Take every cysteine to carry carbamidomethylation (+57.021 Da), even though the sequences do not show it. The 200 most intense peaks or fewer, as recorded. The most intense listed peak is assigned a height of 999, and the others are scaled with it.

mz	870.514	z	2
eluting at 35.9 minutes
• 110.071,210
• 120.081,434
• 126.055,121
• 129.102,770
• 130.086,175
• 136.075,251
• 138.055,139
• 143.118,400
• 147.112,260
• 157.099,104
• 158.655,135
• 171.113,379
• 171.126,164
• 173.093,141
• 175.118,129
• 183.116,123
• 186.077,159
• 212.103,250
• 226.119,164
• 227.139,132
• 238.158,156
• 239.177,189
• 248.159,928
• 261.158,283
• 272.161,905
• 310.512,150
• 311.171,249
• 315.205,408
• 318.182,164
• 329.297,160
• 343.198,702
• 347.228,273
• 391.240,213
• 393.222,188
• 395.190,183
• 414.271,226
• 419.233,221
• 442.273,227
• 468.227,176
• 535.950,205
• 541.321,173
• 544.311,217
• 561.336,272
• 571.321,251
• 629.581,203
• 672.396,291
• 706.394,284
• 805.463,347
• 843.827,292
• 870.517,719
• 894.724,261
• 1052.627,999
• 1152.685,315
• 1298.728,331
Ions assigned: imm(H) = 110.07; imm(F) = 120.08; y1-H2O = 129.10; y1-NH3 = 130.09; a2 = 143.12; y1 = 147.11; b2 = 171.11; y2 = 248.16; b3 = 272.16; b4-H2O = 311.17; GLF internal = 318.18; ATGL internal = 343.20; y3 = 347.23; GHVV internal = 393.22; a5 = 414.27; b5 = 442.27; b6-H2O = 571.32; y10 = 1052.63
Best hit: VATGLFVGLNKGHVVTK
Match probability: 90%
Calculated mass: 1739.0094 Da
Cleavages seen: 7 of 16
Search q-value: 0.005
Precursor neutral mass: 1739.013 Da
Order taken from the database: V1-A2, G4-L5, F6-V7, G8-V14

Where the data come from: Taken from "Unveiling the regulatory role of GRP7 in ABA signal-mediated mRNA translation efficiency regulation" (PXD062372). This one is from Arabidopsis thaliana. The study examines how abscisic acid signalling regulates mRNA translation efficiency in Arabidopsis through the RNA-binding proteins GRP7 and GRP8. In this proteomics part, FLAG-tagged ribosomal protein eL18 was immunoprecipitated from transgenic seedlings to identify ribosome-associated proteins, with wild-type Col-0 seedlings as the negative control. Conditions of this sample: material: seedlings, 3 days old; strain: Col-0; genotype: pACTIN2::FLAG-eL18y transgenic; extract: anti-FLAG immunoprecipitate; method: in-gel digest, nanoLC-MS/MS Q Exactive. Digest: trypsin. Peptide fragmentation: HCD.